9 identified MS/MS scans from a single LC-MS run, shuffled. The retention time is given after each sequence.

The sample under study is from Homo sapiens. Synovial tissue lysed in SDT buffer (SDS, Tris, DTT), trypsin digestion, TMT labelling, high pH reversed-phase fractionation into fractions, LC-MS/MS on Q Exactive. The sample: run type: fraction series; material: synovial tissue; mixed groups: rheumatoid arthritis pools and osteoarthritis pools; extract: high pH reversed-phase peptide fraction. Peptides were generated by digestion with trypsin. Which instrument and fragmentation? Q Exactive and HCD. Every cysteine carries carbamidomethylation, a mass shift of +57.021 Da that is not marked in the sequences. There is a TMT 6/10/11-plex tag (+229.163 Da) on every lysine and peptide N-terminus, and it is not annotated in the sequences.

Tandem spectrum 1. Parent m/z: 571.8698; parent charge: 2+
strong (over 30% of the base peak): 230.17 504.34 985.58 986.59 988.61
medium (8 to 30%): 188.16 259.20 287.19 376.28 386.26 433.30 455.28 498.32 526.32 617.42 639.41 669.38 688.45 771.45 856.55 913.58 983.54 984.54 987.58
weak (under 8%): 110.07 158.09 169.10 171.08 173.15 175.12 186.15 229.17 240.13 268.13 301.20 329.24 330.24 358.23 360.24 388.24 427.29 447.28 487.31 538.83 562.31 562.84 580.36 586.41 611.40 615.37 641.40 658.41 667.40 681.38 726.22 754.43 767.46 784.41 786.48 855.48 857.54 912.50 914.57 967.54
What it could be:
1. GPAAIQK (confident)
Peak labels: 230.17 is tag ion, 240.13 is internal PAA, 259.20 is a1+, 287.19 is b1+, 376.28 is y1+, 427.29 is a3+, 455.28 is b3+, 487.31 is y2-NH3+, 498.32 is a4+, 504.34 is y2+, 526.32 is b4+, 617.42 is y3+, 639.41 is b5+, 688.45 is y4+, 767.46 is b6+, 856.55 is y6+
tR = 20.6 min

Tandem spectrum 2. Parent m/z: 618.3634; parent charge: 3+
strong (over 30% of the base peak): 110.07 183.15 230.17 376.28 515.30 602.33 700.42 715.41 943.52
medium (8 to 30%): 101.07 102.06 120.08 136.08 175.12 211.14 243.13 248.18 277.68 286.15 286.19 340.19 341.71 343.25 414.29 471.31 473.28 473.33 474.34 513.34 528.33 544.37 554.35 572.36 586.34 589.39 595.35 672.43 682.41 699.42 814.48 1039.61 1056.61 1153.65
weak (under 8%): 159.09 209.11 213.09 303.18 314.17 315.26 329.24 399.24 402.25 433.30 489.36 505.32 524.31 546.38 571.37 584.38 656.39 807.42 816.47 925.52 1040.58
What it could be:
1. LAGTQPLEVLEAVQR (confident)
Peak labels: 101.07 is Q immonium, 102.06 is E immonium, 175.12 is y1+, 183.15 is internal PL-CO, 211.14 is internal PL, 230.17 is tag ion, 243.13 is internal LE, 286.15 is y2-NH3+, 303.18 is y2+, 314.17 is internal LEA, 315.26 is a1+, 340.19 is internal PLE, 343.25 is b1+, 402.25 is y3+, 414.29 is b2+, 471.31 is b3+, 473.28 is y4+, 544.37 is a4+, 554.35 is b4-H2O+, 572.36 is b4+, 602.33 is y5+, 672.43 is a5+, 682.41 is b5-H2O+, 700.42 is b5+, 715.41 is y6+, 814.48 is y7+, 943.52 is y8+, 1039.61 is b8+, 1056.61 is y9+, 1153.65 is y10+
tR = 46.5 min

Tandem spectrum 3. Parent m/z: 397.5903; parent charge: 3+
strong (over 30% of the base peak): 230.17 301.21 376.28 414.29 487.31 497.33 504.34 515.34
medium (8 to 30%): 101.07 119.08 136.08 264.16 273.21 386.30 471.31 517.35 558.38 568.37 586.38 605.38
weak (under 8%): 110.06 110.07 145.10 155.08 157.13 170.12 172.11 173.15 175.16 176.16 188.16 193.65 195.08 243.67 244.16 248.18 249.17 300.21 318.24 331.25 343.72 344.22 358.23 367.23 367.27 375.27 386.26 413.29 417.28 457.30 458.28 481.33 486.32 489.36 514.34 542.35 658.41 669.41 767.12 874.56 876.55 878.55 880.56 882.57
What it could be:
1. LATATGAK (probable)
Peak labels: 230.17 is tag ion, 244.16 is y3-NH3++, 376.28 is y1+, 386.30 is a2+, 414.29 is b2+, 486.32 is y3-H2O+, 487.31 is y3-NH3+, 497.33 is b3-H2O+, 504.34 is y3+, 515.34 is b3+, 558.38 is a4+, 568.37 is b4-H2O+, 586.38 is b4+, 605.38 is y4+, 658.41 is y5-H2O+, 669.41 is b5-H2O+
tR = 18.6 min

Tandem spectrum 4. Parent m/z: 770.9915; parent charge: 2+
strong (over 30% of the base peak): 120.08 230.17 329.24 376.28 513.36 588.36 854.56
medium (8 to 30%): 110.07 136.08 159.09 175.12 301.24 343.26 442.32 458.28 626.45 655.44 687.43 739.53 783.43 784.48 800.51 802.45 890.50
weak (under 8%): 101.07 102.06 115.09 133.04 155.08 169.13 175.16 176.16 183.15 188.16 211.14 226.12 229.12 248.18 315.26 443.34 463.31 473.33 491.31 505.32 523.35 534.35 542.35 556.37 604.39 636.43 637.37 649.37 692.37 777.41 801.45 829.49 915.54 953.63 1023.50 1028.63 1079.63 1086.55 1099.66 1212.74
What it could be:
1. VLALLDVPDK (confident)
Peak labels: 229.12 is internal LD, 230.17 is tag ion, 301.24 is a1+, 329.24 is b1+, 376.28 is y1+, 442.32 is b2+, 491.31 is y2+, 513.36 is b3+, 588.36 is y3+, 626.45 is b4+, 687.43 is y4+, 739.53 is b5+, 802.45 is y5+, 854.56 is b6+, 915.54 is y6+, 953.63 is b7+, 1028.63 is y7+, 1099.66 is y8+, 1212.74 is y9+
tR = 50.4 min

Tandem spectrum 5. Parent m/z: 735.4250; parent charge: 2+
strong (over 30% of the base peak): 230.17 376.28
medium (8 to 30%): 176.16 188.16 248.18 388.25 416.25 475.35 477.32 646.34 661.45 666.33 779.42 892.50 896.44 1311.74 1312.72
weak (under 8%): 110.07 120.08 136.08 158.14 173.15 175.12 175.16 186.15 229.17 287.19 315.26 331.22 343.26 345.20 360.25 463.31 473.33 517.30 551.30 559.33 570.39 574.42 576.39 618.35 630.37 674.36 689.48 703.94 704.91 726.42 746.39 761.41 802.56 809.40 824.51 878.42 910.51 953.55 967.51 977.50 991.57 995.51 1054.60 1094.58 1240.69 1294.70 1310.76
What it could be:
1. WTEYSVVK (confident)
Peak labels: 136.08 is Y immonium, 230.17 is tag ion, 376.28 is y1+, 388.25 is a1+, 416.25 is b1+, 475.35 is y2+, 517.30 is b2+, 574.42 is y3+, 618.35 is a3+, 646.34 is b3+, 661.45 is y4+, 726.42 is p-H2O++, 809.40 is b4+, 824.51 is y5+, 878.42 is b5-H2O+, 896.44 is b5+, 953.55 is y6+, 967.51 is a6+, 977.50 is b6-H2O+, 995.51 is b6+, 1054.60 is y7+, 1094.58 is b7+
Further peaks fit a co-eluting peptide: GTYDILVTK (2+), giving 477.32 is y2+, 551.30 is b3+, 576.39 is y3+, 666.33 is b4+, 689.48 is y4+, 779.42 is b5+, 802.56 is y5+, 892.50 is b6+, 991.57 is b7+
tR = 35.7 min

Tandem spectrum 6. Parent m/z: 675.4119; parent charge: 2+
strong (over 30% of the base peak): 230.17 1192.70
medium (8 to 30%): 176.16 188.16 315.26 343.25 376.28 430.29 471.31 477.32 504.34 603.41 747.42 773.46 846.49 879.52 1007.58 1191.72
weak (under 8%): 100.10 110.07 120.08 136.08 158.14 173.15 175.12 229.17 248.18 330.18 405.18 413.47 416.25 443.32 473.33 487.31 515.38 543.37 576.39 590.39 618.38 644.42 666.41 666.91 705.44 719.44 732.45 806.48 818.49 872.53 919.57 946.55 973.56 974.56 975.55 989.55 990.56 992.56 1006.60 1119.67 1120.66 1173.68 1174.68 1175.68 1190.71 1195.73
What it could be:
1. LQFEVQK (probable)
Peak labels: 120.08 is F immonium, 230.17 is tag ion, 315.26 is a1+, 343.25 is b1+, 376.28 is y1+, 405.18 is internal QFE, 443.32 is a2+, 471.31 is b2+, 487.31 is y2-NH3+, 504.34 is y2+, 590.39 is a3+, 603.41 is y3+, 618.38 is b3+, 666.41 is p-H2O++, 666.91 is p-NH3++, 732.45 is y4+, 747.42 is b4+, 846.49 is b5+, 879.52 is y5+, 974.56 is b6+, 989.55 is y6-H2O+, 990.56 is y6-NH3+, 1007.58 is y6+
Further peaks fit a co-eluting peptide: LSITEVTK (2+), giving 430.29 is b2+, 477.32 is y2+, 543.37 is b3+, 576.39 is y3+, 644.42 is b4+, 705.44 is y4+, 773.46 is b5+, 806.48 is y5+, 872.53 is b6+, 919.57 is y6+, 1006.60 is y7+
tR = 32.8 min

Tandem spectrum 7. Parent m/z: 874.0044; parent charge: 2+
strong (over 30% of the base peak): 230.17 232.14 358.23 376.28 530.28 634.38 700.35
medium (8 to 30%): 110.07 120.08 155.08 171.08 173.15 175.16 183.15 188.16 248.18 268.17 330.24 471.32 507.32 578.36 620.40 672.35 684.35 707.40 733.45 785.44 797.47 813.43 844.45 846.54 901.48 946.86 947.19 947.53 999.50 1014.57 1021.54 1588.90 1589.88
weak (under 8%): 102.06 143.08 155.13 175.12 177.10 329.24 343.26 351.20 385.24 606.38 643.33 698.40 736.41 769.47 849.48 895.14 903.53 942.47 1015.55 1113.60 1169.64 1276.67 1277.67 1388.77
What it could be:
1. QLYVLGHEAMK (confident)
Peak labels: 102.06 is E immonium, 110.07 is H immonium, 230.17 is tag ion, 330.24 is a1+, 358.23 is b1+, 376.28 is y1+, 471.32 is b2+, 507.32 is y2+, 578.36 is y3+, 606.38 is a3+, 634.38 is b3+, 707.40 is y4+, 733.45 is b4+, 844.45 is y5+, 846.54 is b5+, 901.48 is y6+, 1014.57 is y7+, 1169.64 is b8+
tR = 33.4 min

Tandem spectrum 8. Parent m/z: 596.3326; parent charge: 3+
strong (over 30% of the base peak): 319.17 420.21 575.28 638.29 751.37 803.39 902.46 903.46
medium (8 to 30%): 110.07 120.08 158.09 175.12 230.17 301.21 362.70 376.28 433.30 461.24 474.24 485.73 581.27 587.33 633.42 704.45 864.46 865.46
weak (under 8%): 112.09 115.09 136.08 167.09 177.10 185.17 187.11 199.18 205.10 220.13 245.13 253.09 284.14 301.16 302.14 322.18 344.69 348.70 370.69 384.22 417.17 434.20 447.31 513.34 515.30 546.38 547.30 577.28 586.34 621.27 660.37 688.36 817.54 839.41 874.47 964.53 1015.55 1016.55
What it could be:
1. EDLHDMLASLGK (confident)
Peak labels: 110.07 is H immonium, 230.17 is tag ion, 362.70 is b4++, 376.28 is y1+, 420.21 is b5++, 433.30 is y2+, 474.24 is b2+, 485.73 is b6++, 546.38 is y3+, 587.33 is b3+, 633.42 is y4+, 704.45 is y5+, 817.54 is y6+, 839.41 is b5+
tR = 46.2 min

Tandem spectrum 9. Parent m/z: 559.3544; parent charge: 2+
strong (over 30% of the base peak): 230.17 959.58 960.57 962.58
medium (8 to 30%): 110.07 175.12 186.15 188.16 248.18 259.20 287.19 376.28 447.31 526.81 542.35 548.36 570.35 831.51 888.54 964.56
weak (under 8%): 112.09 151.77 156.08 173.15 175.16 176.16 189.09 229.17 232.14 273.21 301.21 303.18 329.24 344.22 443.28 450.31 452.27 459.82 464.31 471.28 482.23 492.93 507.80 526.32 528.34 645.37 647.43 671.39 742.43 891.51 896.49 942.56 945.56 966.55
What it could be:
1. GPSVTAK (confident)
Peak labels: 230.17 is tag ion, 259.20 is a1+, 287.19 is b1+, 376.28 is y1+, 443.28 is a3+, 447.31 is y2+, 471.28 is b3+, 542.35 is a4+, 548.36 is y3+, 570.35 is b4+, 647.43 is y4+, 671.39 is b5+, 742.43 is b6+, 831.51 is y6+
tR = 16.8 min